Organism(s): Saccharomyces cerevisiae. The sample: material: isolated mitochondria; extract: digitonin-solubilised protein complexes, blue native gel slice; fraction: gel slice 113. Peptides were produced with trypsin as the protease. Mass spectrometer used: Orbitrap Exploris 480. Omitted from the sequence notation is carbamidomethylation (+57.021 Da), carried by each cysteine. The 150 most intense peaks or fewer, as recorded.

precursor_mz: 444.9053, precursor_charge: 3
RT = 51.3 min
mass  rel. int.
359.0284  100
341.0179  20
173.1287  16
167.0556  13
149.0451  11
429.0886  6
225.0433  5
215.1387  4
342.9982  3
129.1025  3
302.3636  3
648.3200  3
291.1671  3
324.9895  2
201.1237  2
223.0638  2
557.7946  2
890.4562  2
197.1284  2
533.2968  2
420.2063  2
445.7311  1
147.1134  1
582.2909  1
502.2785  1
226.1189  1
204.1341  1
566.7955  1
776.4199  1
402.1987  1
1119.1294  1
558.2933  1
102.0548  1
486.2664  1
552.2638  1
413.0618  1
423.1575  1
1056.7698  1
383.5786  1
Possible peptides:
- SLEINKDIESGK | high
Modified residues: none
Theoretical neutral mass: 1331.6933 Da
Mass error: +0.6 ppm
Share of listed intensity explained: 19%
Bond coverage: 10 of 11
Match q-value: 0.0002
Observed mass: 1331.694 Da
Residues whose order the peaks leave open: S1-L2
Annotated peaks: Imm-E = 102.05, y1-H2O = 129.10, y1 = 147.11, a2 = 173.13, b2 = 201.12, y2 = 204.13, y3 = 291.17, y4-H2O = 402.20, y4 = 420.21, y9++ = 502.28, y5 = 533.30, y10-H2O++ = 557.79, y10-H2O++ isotope = 558.29, y10++ = 566.80, y6 = 648.32, y7 = 776.42, y8 = 890.46